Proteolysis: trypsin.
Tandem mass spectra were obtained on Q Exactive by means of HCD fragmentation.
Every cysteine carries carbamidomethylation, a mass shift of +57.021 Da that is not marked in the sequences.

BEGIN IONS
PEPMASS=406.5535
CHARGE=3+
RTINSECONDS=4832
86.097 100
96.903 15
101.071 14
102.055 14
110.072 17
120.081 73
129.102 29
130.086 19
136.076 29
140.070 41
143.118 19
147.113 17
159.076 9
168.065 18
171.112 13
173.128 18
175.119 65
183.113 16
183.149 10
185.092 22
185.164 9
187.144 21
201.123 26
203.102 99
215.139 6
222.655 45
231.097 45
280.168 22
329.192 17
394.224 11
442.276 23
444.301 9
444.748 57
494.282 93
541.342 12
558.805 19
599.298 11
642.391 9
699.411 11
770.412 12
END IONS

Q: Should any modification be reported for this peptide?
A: No modifications to list.

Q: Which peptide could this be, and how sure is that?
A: TEVTLDDIRR (very high, 99%)

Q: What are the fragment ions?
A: imm. L/I 86.097; a2 203.102; y8++ 494.282; y1 175.119; y7++ 444.748; b2 231.097; y3++ 222.655; int. VT 201.123; y4++ 280.168; int. TL-CO 187.144; y9++ 558.805; int. VT-CO 173.128; int. VT-H2O 183.113; imm. E 102.055; y6-NH3 770.412; y6++ 394.224; y3 444.301; int. TL 215.139

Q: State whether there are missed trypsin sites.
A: 1 skipped, after R9.

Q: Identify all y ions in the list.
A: y1, y3, y4, y6, y7, y8 and y9.

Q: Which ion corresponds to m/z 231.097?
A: The signal at m/z 231.097 is annotated b2: the first 2 residues (TE), charge 1+.

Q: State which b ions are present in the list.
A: b2.